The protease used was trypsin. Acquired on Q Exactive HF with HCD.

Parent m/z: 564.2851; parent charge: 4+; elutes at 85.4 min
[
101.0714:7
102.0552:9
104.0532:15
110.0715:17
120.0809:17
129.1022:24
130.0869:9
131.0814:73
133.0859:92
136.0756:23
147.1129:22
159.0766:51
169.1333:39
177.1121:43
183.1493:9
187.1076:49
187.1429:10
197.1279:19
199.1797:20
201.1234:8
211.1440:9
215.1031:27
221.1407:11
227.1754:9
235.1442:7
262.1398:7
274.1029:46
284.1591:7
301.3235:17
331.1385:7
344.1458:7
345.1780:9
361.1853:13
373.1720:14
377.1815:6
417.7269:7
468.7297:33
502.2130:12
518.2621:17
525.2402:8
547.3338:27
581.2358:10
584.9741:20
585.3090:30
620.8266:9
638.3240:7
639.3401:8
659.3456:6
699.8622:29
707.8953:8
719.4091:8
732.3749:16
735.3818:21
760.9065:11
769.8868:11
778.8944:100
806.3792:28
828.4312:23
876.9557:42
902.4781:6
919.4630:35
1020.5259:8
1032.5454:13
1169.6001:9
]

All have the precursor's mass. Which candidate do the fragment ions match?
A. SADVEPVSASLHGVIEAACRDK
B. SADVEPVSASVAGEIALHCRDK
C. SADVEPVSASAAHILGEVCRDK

C, sequence SADVEPVSASAAHILGEVCRDK. Matched b and y ions by option: 12 for A, 12 for B and 18 for C.

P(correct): 0.99
Annotated peaks:
102.06: imm E
110.07: imm H
129.10: y1-H2O
130.09: y1-NH3
131.08: a2
147.11: y1
159.08: b2
169.13: int(PV-CO)
187.11: int(VS)
197.13: int(PV)
199.18: int(IL-CO)
215.10: int(DV)
227.18: int(IL)
262.14: y2
274.10: b3
284.16: int(PVS)
344.15: int(DVE)
345.18: a4
373.17: b4
502.21: b5
584.97: y17^3
585.31: y10^2
620.83: y11^2
699.86: y13^2
735.38: y14^2
769.89: y15-H2O^2
778.89: y15^2
806.38: y7
828.43: y16^2
876.96: y17^2
919.46: y8
1032.55: y9
1169.60: y10